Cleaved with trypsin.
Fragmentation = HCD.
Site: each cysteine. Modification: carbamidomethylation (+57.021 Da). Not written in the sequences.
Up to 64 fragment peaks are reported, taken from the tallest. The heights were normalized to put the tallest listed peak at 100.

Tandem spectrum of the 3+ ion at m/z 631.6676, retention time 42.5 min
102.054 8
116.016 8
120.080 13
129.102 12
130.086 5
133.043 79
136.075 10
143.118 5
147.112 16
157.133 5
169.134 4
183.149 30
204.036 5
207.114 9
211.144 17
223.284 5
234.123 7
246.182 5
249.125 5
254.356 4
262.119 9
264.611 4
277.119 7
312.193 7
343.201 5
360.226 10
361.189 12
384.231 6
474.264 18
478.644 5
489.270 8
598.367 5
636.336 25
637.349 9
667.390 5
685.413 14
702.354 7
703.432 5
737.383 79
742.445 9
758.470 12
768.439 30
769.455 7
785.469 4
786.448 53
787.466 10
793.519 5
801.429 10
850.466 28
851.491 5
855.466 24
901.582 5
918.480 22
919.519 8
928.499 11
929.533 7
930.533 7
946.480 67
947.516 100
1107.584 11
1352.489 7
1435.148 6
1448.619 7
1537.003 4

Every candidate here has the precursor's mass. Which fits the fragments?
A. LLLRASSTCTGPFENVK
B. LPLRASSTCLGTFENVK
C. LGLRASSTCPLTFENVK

LGLRASSTCPLTFENVK, labeled C. b and y ions matched in the spectrum: 5 for A, 7 for B and 13 for C.

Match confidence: 0.99
Annotated peaks:
947.516,y8
133.043,imm C(cam)
737.383,y6
946.480,b9
786.448,b8
768.439,b8-H2O
183.149,internal PL-CO
850.466,y7
636.336,y5
918.480,a9
474.264,y8++
211.144,internal PL
147.112,y1
120.080,imm F
129.102,y1-H2O
360.226,y3
102.054,imm E
489.270,y4
312.193,internal PLT
277.119,internal FE
249.125,internal TF
667.390,b7-H2O
246.182,y2
130.086,y1-NH3
143.118,a2
343.201,b7++
598.367,b6